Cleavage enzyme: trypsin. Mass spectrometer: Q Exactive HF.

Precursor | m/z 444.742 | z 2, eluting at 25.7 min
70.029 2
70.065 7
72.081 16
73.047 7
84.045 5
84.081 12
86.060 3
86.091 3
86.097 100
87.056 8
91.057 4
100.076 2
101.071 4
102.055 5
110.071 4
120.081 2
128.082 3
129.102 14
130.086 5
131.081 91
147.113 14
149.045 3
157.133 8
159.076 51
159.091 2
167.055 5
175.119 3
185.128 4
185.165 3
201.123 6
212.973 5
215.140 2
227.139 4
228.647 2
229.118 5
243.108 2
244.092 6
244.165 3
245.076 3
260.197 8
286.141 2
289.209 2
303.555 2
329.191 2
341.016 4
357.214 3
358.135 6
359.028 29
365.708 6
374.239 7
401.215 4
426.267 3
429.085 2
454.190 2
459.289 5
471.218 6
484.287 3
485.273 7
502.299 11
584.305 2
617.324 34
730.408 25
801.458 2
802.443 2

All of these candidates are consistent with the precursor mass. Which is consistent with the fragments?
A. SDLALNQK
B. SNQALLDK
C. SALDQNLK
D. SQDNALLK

Answer C: SALDQNLK.

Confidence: 99%
Annotation:
* 147.11 = y1
* 260.20 = y2
* 374.24 = y3
* 502.30 = y4
* 617.32 = y5
* 730.41 = y6
* 365.71 = y6^2
* 159.08 = b2
* 129.10 = y1-H2O
* 130.09 = y1-NH3
* 357.21 = y3-NH3
* 484.29 = y4-H2O
* 485.27 = y4-NH3
* 131.08 = a2
* 244.17 = a3
* 157.13 = int AL-CO
* 185.13 = int AL
* 201.12 = int LD-CO
* 229.12 = int LD
* 243.11 = int QN
* 244.09 = int DQ
* 358.14 = int DQN
* 471.22 = int LDQN
* 84.05 = imm Q-NH3
* 84.08 = imm K-NH3
* 86.10 = imm L/I
* 87.06 = imm N
* 101.07 = imm Q